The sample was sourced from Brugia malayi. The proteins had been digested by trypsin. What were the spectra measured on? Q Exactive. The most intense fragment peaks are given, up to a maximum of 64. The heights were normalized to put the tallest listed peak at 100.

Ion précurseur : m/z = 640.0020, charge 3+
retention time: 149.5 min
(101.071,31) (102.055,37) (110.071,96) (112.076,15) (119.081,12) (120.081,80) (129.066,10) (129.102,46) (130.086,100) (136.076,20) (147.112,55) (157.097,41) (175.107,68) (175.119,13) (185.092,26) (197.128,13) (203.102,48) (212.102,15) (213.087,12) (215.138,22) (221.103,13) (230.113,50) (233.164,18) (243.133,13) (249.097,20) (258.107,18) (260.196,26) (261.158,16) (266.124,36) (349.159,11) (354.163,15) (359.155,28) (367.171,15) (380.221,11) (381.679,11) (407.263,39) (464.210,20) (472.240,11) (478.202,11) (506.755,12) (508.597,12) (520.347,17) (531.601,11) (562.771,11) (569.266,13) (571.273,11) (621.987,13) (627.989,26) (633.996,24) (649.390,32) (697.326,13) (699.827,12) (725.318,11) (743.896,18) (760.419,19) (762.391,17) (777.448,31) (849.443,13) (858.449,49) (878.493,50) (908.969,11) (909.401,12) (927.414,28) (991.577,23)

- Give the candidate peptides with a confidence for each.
  TTTQHQTELTQEIFLK (high)

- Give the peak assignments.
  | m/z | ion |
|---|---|
| 101.071 | immonium Q |
| 102.055 | immonium E |
| 110.071 | immonium H |
| 120.081 | immonium F |
| 129.102 | y(1)-H2O |
| 130.086 | y(1)-NH3 |
| 147.112 | y(1) |
| 175.107 | a(2) |
| 185.092 | b(2)-H2O |
| 197.128 | internal LT-H2O |
| 203.102 | b(2) |
| 212.102 | internal TQ-H2O |
| 215.138 | internal LT |
| 230.113 | internal TQ |
| 233.164 | internal IF-CO |
| 243.133 | internal EL |
| 258.107 | internal QE |
| 260.196 | y(2) |
| 261.158 | internal IF |
| 266.124 | internal QH |
| 349.159 | internal TQH-H2O |
| 359.155 | internal QTE |
| 367.171 | internal TQH |
| 380.221 | y(6)-H2O 2+ |
| 407.263 | y(3) |
| 464.210 | b(8) 2+ |
| 472.240 | internal QTEL |
| 520.347 | y(4) |
| 569.266 | b(5) |
| 571.273 | b(10) 2+ |
| 633.996 | parent-H2O 3+ |
| 649.390 | y(5) |
| 697.326 | b(6) |
| 699.827 | b(12) 2+ |
| 743.896 | y(12) 2+ |
| 760.419 | y(6)-NH3 |
| 777.448 | y(6) |
| 849.443 | y(14)-H2O 2+ |
| 858.449 | y(14) 2+ |
| 878.493 | y(7) |
| 908.969 | y(15) 2+ |
| 909.401 | b(8)-H2O |
| 927.414 | b(8) |
| 991.577 | y(8) |